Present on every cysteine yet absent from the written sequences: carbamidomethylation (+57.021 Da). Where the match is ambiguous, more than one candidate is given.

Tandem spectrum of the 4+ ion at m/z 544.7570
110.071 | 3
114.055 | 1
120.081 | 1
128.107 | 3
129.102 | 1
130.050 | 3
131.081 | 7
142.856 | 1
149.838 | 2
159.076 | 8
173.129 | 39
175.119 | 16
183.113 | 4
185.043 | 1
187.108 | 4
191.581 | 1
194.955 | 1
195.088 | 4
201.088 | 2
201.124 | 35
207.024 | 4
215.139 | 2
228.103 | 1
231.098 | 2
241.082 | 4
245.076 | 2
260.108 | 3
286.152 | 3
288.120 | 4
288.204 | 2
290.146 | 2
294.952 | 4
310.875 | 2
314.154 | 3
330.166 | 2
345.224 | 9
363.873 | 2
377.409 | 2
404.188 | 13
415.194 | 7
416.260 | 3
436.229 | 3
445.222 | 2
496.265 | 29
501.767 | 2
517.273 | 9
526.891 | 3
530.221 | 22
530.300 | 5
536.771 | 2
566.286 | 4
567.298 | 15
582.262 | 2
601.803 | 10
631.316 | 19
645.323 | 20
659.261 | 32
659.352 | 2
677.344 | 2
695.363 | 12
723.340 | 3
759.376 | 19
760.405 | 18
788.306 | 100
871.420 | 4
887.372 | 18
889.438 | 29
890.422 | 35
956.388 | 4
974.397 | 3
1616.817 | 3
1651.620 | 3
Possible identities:
- REEDEEVSAELGHQAPSHR (prob. 0.99)
Formula: C88H138N30O35
Mass error: +2.2 ppm
Explained intensity: 60%
Measured neutral mass: 2174.999 Da
Fragment matches:
175.12  y1
496.27  y4
567.30  y5
695.36  y6
889.44  y8
445.22  y8²⁺
501.77  y9²⁺
566.29  y10²⁺
601.80  y11²⁺
645.32  y12²⁺
759.38  y14²⁺
286.15  b2
415.19  b3
530.22  b4
659.26  b5
788.31  b6
887.37  b7
974.40  b8
677.34  y6-H2O
871.42  y8-H2O
956.39  b8-H2O
131.08  internal SA-CO
159.08  internal SA
187.11  internal VS
195.09  internal GH
201.09  internal AE
245.08  internal ED
288.12  internal SAE
436.23  internal LGHQ
110.07  H immonium

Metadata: The biological source of the sample is Homo sapiens. Acquired with HCD fragmentation.